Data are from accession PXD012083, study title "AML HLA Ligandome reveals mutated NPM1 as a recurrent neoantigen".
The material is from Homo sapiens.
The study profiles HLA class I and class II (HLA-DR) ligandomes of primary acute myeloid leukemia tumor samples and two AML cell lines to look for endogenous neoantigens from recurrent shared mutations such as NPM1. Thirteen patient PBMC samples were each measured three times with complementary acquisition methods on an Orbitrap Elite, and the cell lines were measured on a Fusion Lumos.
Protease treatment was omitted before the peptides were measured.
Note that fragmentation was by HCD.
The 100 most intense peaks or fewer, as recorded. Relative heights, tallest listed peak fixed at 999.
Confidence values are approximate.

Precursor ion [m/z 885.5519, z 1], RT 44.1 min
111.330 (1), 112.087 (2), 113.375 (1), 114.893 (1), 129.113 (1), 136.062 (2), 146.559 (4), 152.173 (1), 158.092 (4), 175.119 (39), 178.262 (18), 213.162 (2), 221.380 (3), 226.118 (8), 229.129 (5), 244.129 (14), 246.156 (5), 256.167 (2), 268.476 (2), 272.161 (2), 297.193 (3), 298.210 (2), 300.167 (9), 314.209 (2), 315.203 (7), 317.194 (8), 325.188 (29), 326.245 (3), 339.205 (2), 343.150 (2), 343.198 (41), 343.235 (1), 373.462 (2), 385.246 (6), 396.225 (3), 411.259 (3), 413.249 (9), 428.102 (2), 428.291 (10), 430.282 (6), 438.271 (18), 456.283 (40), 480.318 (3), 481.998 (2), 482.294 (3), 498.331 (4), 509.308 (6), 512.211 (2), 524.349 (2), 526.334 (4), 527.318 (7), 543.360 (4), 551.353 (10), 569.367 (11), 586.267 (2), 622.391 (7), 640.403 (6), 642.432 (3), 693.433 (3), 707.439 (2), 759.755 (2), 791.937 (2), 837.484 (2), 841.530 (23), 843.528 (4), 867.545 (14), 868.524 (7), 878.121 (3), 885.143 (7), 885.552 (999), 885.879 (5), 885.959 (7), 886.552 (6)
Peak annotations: 175.119 is y1, 246.156 is y2, 317.194 is y3, 430.282 is y4, 543.360 is y5, 642.432 is y6, 244.129 is b3, 343.198 is b4, 456.283 is b5, 569.367 is b6, 640.403 is b7, 413.249 is y4-17, 526.334 is y5-17, 325.188 is b4-18, 438.271 is b5-18, 551.353 is b6-18, 622.391 is b7-18, 693.433 is b8-18, 315.203 is a4, 428.291 is a5, 867.545 is precursor-18, 868.524 is precursor-17, 885.552 is precursor, 213.162 is VI internal, 256.167 is IAA internal, 272.161 is ATV internal, 298.210 is IIA internal, 314.209 is TVI internal, 326.245 is VII internal, 385.246 is ATVI internal, 112.087 is immonium R-17, 129.113 is immonium R, 886.552 is precursor iso1
Peptide candidates:
1. AATVIIAAR (prob. 99%)
Monoisotopic mass: 884.5444 Da
Error: +0.3 ppm
Matched intensity: 89%
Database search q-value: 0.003
Species: Homo sapiens
Order taken from the database: A1-T3